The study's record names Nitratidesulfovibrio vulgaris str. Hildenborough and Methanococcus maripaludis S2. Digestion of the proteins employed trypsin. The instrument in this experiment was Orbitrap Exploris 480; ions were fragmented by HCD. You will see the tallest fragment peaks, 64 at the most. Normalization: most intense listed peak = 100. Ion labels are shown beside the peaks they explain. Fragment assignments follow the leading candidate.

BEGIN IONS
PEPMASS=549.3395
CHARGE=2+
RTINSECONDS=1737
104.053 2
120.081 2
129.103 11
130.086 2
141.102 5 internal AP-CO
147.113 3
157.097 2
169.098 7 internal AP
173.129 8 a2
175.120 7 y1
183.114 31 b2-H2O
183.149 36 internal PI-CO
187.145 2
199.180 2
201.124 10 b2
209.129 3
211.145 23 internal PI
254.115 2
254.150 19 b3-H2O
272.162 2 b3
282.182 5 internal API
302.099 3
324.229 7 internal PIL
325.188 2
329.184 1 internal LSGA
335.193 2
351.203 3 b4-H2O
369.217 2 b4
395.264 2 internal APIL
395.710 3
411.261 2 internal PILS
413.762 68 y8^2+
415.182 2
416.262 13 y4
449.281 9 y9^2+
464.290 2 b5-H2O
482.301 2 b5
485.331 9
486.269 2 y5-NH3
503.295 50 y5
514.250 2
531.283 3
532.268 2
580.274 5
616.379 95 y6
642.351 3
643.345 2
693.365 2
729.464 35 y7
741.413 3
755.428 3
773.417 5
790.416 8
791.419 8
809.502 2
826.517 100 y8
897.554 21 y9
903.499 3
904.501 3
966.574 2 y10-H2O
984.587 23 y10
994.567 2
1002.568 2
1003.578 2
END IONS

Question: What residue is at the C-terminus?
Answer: R = arginine.

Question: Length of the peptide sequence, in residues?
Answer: 11 amino acid residues.

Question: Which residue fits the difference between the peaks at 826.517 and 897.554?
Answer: A gap of 71.037 fits alanine (A), residue mass 71.037.

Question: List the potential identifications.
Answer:
  LSAPILSGAIR	almost certain
Further peaks fit a co-eluting peptide: VGDELKVLPINMSTK, charge 3, m/z 548.64; its peaks: 147.113 (y1), 157.097 (b2), 335.193 (y3), 514.250 (b5), 580.274 (y5), 642.351 (b6), 693.365 (y6), 741.413 (b7), 790.416 (y7), 903.499 (y8), 1002.568 (y9)